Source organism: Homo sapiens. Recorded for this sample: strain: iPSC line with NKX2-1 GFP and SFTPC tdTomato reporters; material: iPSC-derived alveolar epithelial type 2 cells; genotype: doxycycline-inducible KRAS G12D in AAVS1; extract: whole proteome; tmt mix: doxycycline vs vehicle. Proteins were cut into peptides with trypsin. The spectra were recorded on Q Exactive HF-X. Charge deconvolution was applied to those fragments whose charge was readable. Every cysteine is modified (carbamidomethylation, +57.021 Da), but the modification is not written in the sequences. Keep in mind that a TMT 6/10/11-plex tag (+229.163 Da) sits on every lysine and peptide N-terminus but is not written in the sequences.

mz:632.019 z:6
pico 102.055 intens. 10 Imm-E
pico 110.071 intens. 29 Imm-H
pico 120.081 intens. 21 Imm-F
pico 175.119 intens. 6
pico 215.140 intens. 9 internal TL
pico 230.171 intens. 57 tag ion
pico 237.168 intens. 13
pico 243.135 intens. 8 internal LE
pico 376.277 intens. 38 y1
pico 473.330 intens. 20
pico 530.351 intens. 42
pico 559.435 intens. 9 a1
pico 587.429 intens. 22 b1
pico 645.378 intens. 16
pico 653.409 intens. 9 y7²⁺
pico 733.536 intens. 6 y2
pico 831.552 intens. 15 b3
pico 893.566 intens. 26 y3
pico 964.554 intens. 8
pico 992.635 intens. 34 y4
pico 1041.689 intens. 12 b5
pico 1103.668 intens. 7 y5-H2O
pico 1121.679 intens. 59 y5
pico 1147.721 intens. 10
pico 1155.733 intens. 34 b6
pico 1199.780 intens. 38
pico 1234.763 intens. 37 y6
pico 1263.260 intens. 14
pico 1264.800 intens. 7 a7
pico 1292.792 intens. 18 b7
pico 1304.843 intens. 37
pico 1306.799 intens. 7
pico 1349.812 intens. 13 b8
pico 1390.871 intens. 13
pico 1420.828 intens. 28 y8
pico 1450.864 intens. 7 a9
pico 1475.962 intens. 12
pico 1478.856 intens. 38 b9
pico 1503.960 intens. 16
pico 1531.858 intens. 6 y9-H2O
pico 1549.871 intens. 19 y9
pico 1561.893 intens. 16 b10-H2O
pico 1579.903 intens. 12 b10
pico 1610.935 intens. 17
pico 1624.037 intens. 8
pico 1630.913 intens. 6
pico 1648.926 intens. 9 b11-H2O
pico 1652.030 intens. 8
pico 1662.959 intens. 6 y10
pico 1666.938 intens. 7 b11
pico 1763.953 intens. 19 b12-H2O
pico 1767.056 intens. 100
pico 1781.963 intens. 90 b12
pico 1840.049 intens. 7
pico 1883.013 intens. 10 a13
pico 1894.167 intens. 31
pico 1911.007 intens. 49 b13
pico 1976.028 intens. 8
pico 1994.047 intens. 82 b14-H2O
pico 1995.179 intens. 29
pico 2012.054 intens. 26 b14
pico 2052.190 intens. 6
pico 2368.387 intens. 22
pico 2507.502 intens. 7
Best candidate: KPFPINHGETSDETLLEDAIEVCKK
Estimated confidence: almost certain, 99%
Other contenders: nothing close
PTMs: only the fixed ones; Formula: C157[13C]16H280N36[15N]4O51S; Intensity explained: 64%; Bonds covered: 22 of 24; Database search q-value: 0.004; Protein: Ubiquitin carboxyl-terminal hydrolase isozyme L3 (UCHL3, P15374)